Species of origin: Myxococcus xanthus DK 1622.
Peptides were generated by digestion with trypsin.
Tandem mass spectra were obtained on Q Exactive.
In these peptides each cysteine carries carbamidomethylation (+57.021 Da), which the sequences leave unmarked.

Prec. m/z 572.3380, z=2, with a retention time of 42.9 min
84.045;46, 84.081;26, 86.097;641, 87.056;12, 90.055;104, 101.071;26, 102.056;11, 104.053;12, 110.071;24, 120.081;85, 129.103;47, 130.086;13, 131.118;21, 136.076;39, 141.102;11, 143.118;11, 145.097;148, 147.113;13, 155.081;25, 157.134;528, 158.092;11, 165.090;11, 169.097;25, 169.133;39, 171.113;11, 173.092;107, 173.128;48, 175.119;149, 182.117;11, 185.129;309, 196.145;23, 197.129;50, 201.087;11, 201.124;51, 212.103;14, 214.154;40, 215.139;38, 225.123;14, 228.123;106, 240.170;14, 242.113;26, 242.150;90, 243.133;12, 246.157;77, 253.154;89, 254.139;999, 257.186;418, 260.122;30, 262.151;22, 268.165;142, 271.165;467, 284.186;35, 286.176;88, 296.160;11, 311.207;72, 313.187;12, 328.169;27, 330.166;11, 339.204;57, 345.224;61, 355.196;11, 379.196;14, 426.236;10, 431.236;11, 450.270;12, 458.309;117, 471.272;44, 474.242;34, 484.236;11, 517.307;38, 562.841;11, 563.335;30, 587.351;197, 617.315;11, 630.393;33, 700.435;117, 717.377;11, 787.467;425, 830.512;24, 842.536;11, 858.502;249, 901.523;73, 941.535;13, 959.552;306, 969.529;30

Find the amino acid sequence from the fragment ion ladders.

The precursor m/z of 572.3380 at charge 2+ translates to a neutral mass of 1142.661 Da.

y series (read from the C-terminus; start 19.018, water plus a proton):
y1 175.119: +156.101 = R
y2 246.157: +71.038 = A
y3 345.224: +99.067 = V
y4 458.309: +113.085 = L/I
y5 587.351: +129.042 = E
y6 700.435: +113.084 = L/I
y7 787.467: +87.032 = S
y8 858.502: +71.035 = A
y9 959.552: +101.050 = T
From the end of the y ladder to the whole peptide (MH+): 184.12 = a gap that could be A + L/I

Reading the b ions from the N-terminus, with a proton (1.007) as the start:
b2 185.129: +184.122 = a gap that could be A + L/I
b3 286.176: +101.047 = T

So far the sequence reads [gap 184.122]TASLELVAR, with masses in place of the unread parts. Mass does not tell L from I, so L stands for either.

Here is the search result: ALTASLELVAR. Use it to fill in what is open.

AL weighs 184.121, for the gap of 184.122.
The whole peptide comes to 1142.666 Da, against 1142.661 measured.

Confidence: very high, 99%
Explained peaks: 84.045 [immonium E-H2O], 86.097 [immonium L/I], 102.056 [immonium E], 143.118 [internal VA-CO], 145.097 [internal TA-CO], 155.081 [internal TA-H2O], 157.134 [a(2)], 158.092 [y(1)-NH3], 171.113 [internal VA], 173.092 [internal TA], 173.128 [internal SL-CO], 175.119 [y(1)], 185.129 [b(2)], 197.129 [internal LT-H2O], 201.124 [internal SL], 215.139 [internal LT], 225.123 [internal LE-H2O], 242.113 [internal TAS-H2O], 243.133 [internal LE], 246.157 [y(2)], 260.122 [internal TAS], 268.165 [b(3)-H2O], 286.176 [b(3)], 330.166 [internal SLE], 339.204 [b(4)-H2O], 345.224 [y(3)], 426.236 [b(5)-H2O], 458.309 [y(4)], 471.272 [y(9)-H2O²⁺], 563.335 [prec-H2O²⁺], 587.351 [y(5)], 700.435 [y(6)], 787.467 [y(7)], 858.502 [y(8)], 941.535 [y(9)-H2O], 959.552 [y(9)]